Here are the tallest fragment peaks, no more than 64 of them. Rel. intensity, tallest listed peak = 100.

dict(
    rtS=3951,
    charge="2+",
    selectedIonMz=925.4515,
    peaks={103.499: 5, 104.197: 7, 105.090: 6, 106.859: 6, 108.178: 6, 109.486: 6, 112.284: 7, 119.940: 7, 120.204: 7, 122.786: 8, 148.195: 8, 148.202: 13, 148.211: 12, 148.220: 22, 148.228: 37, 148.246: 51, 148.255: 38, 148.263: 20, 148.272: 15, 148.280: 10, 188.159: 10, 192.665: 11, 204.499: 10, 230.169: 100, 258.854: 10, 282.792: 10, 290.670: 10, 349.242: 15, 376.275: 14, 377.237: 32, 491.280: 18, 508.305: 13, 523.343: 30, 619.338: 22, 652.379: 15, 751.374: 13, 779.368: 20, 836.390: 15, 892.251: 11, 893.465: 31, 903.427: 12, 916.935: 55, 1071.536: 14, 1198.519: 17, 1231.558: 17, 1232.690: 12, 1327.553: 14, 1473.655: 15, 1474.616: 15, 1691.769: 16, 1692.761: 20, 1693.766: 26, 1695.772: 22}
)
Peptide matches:
#1 (+229.16)-FNQC(+57.02)GTC(+57.02)TEFK(+229.16) (confidence 99%)
Chemical formula: C74[13C]8H126N18[15N]2O24S2 | Matched intensity: 46% | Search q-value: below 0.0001 | Protein: cathepsin X (CTSZ, A0ABI7WAP7) | Location: 139-149 | Species: Felis catus | Neutral mass: 1848.888 Da
Explained peaks: 230.169 = intact tag; 916.935 = parent-17^2; 377.237 = b_1; 523.343 = y_2; 619.338 = b_3; 779.368 = b_4; 491.280 = b_2; 1198.519 = b_8; 1231.558 = y_8; 1474.616 = b_10; 1473.655 = y_10; 836.390 = b_5; 652.379 = y_3; 349.242 = a_1; 1071.536 = y_7; 1327.553 = b_9; 376.275 = y_1; 751.374 = a_4

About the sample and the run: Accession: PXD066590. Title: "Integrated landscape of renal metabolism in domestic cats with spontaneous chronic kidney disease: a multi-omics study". Source species: Felis catus. Conditions of this sample: material: kidney cortex. Digestion was done with trypsin. Spectrometer: Orbitrap Fusion Lumos.